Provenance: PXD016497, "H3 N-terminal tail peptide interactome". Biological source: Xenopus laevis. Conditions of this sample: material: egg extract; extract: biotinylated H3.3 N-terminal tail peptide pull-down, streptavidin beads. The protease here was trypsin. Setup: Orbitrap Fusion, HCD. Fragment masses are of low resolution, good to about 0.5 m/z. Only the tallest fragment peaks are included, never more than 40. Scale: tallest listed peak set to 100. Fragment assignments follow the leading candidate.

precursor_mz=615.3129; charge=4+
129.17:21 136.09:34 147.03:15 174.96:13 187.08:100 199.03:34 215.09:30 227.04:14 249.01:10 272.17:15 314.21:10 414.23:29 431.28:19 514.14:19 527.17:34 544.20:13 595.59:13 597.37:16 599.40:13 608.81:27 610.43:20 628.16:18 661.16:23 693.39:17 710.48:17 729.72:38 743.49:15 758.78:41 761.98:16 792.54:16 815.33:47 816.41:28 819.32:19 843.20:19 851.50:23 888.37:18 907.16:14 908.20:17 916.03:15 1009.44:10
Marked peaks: {"174.96": "y1 +R", "272.17": "y2 +P", "514.14": "y4 +QN", "661.16": "y5 +M(ox)", "851.50": "y14^2", "916.03": "y15^2 +E", "414.23": "b4", "527.17": "b5 +L", "628.16": "b6 +T", "693.39": "b12^2", "792.54": "b14^2 +VV", "729.72": "y12^2 or b19^3", "761.98": "b20^3 or y20-H2O^3"}
Proposed sequence: RAGELTEDEVERVVTIM(ox)QNPR, 0.99
Molecular formula: C101H172N32O37S
Calculated mass: 2457.2282 Da
Error: -2.3 ppm
Explained intensity: 30%
Protein's organism: Xenopus laevis
Precursor neutral mass: 2457.222 Da